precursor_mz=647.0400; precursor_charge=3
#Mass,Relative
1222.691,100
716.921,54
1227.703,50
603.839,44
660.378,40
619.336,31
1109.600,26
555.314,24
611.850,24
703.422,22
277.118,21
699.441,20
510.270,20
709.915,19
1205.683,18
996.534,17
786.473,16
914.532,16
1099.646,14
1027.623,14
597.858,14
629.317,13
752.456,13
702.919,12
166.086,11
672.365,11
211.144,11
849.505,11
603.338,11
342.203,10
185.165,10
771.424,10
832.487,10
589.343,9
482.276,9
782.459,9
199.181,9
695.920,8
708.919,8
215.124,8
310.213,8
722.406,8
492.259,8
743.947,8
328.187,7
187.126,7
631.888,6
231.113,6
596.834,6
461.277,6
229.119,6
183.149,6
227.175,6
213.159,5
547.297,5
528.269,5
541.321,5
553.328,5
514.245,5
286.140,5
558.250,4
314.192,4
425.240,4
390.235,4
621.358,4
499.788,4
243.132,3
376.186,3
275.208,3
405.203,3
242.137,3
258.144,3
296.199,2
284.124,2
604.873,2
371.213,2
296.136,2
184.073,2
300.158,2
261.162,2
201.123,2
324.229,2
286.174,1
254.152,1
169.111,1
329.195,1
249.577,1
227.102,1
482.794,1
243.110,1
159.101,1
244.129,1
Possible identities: {"LLDFIKHNQLPLVIEF": 0.80}
Neutral mass: 1938.098 Da
Peak assignments:
- 166.09: y1
- 199.18: a2
- 227.18: b2
- 277.12: y2-H2O
- 310.21: internal PLV
- 324.23: internal LPL
- 342.20: b3
- 376.19: internal LDF
- 482.28: b8-H2O++
- 555.31: b9++
- 603.34: b10-NH3++
- 611.85: b10++
- 660.38: b11++
- 716.92: b12++
- 849.51: b7-H2O
- 1109.60: b9
- 1205.68: b10-NH3
- 1222.69: b10

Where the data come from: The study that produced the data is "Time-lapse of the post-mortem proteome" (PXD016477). Biological source: Mus musculus. Sample details: strain: CBB6F1; material: mandible (dentary); genotype: wild type; treatment: post-mortem at 21 °C; time: 24 h post-mortem. Digest: trypsin. Instrument = Q Exactive.